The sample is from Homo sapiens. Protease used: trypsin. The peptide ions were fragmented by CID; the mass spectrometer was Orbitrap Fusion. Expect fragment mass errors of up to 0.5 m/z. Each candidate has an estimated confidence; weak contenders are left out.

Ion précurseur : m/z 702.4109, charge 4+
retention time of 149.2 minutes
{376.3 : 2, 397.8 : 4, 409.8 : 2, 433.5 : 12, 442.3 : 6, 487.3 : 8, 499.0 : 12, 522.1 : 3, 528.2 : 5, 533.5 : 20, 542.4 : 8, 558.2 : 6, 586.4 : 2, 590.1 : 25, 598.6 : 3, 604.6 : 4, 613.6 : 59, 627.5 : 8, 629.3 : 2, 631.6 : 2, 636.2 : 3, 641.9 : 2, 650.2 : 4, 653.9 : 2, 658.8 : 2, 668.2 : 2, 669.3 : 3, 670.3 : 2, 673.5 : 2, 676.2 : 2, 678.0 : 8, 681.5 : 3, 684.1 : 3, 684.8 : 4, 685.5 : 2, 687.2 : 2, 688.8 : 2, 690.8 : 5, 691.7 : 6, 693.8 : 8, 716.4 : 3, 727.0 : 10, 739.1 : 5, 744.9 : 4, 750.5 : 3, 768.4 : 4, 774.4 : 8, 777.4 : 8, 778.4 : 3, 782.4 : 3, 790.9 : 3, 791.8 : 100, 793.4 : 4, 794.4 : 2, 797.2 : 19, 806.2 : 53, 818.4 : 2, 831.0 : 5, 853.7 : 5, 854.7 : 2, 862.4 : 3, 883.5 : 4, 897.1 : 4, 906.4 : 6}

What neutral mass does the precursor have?
Applying (m/z − 1.00728) × 4 yields 2805.614 Da.

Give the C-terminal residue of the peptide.
R, arginine.

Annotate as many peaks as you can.
m/z 487.3: y5
m/z 558.2: y6 +A
m/z 629.3: y7 +A
m/z 716.4: y8 +S
m/z 613.6: y13++
m/z 727.0: y15++ +AR
m/z 806.2: y17++ +GT
m/z 883.5: b7
m/z 499.0: b8++ +I
m/z 542.4: b9++ +S
m/z 627.5: b11++ +LG
m/z 791.8: b14++ +TAR
m/z 797.2: y17-H2O++

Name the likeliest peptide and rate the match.
[TMT6plex]-IALALTAISLGTARPPPSMSAAGLAAR
Match probability: 99%

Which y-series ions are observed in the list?
y5, y6, y7, y8, y13, y15 and y17.

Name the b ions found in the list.
b7, b8, b9, b11 and b14.

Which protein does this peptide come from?
Serine/arginine repetitive matrix protein 2 (SRRM2, Q9UQ35), residues 2181 to 2207.

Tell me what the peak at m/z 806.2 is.
m/z 806.2 is labelled y17++, which refers to the last 17 residues (GTARPPPSMSAAGLAAR), charge 2+.